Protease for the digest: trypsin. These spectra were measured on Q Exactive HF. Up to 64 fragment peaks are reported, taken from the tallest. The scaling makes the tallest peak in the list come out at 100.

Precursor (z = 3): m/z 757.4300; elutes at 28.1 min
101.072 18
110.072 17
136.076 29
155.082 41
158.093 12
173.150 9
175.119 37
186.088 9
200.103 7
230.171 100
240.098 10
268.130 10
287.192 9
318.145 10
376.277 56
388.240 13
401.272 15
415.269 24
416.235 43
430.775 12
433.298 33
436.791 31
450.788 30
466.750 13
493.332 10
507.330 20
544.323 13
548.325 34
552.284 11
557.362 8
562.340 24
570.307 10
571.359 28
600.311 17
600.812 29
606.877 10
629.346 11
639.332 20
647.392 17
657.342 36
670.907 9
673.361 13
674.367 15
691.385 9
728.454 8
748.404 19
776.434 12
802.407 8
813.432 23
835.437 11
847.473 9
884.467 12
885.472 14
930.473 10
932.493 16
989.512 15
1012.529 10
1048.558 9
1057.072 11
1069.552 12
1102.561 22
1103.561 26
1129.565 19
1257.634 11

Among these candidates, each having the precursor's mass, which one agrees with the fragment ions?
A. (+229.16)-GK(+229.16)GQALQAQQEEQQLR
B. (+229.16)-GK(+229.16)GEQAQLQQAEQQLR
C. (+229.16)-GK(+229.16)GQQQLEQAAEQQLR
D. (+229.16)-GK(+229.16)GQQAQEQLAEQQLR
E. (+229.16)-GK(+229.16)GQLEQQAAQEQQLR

A
Number of matched b and y ions: 14 for A, 4 for B, 6 for C, 6 for D and 6 for E.

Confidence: confident, 99%
Explained peaks: 101.072 is imm Q | 158.093 is y1-NH3 | 175.119 is y1 | 230.171 is cleaved tag | 287.192 is b1 | 415.269 is b4 2+ | 450.788 is b5 2+ | 507.330 is b6 2+ | 544.323 is y4 | 571.359 is b7 2+ | 606.877 is b8 2+ | 670.907 is b9 2+ | 673.361 is y5 | 802.407 is y6 | 930.473 is y7 | 1129.565 is y9 | 1257.634 is y10